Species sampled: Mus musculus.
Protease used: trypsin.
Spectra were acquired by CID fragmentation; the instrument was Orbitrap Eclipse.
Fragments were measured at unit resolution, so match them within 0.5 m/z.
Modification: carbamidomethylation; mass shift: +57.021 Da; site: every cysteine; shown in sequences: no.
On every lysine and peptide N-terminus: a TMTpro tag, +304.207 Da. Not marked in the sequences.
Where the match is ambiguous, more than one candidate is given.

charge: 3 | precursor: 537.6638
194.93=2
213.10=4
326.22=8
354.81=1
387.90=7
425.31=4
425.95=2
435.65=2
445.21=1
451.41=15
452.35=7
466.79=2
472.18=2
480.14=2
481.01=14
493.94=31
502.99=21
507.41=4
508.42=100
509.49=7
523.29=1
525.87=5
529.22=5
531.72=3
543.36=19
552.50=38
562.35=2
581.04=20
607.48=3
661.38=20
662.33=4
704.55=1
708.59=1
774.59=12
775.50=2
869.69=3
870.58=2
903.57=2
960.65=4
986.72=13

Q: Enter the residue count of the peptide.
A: The peptide is 9 residues long.

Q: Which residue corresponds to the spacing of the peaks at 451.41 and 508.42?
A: Peak-to-peak difference 57.01; matches glycine (G), residue mass 57.02.

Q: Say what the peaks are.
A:
508.42: y2
552.50: b7²⁺
493.94: b6-H2O²⁺
502.99: b6²⁺
581.04: b8²⁺
661.38: b3
543.36: b7-H2O²⁺
451.41: y1
986.72: b6-H2O
774.59: b4
387.90: b4²⁺
509.49: y2 isotope
662.33: b3 isotope
607.48: y3
531.72: precursor-H2O³⁺
903.57: b5
775.50: b4 isotope
708.59: y4

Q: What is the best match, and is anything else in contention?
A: AWVLETVGK (confident)